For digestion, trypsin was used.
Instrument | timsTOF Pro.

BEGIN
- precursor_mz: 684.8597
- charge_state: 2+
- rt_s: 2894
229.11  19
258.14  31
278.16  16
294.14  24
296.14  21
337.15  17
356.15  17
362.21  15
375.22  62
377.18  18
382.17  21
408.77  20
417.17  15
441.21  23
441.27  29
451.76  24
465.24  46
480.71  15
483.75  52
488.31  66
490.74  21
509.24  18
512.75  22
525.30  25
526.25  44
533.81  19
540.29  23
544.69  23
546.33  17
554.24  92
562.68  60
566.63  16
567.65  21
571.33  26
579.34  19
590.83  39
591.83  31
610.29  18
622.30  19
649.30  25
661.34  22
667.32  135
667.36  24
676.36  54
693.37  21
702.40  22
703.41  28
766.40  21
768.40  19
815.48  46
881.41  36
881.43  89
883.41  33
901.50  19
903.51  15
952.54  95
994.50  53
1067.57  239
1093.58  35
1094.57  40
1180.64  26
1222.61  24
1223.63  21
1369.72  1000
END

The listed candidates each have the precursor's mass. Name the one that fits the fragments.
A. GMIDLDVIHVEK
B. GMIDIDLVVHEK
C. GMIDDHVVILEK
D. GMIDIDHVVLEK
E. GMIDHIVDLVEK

GMIDHIVDLVEK (E). The matched b and y ions number 9 for A, 7 for B, 8 for C, 11 for D and 17 for E.

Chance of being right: 0.99
Peaks accounted for: 258.14 -> y2-H2O; 375.22 -> y3; 417.17 -> b4; 441.21 -> b8++; 441.27 -> int(IVDL); 465.24 -> int(DHIV); 488.31 -> y4; 525.30 -> y9-H2O++; 554.24 -> b5; 590.83 -> y10++; 649.30 -> b6-H2O; 667.32 -> b6; 676.36 -> prec-NH3++; 702.40 -> y6; 766.40 -> b7; 815.48 -> y7; 881.41 -> b8; 952.54 -> y8; 994.50 -> b9; 1067.57 -> y9; 1093.58 -> b10; 1180.64 -> y10; 1222.61 -> b11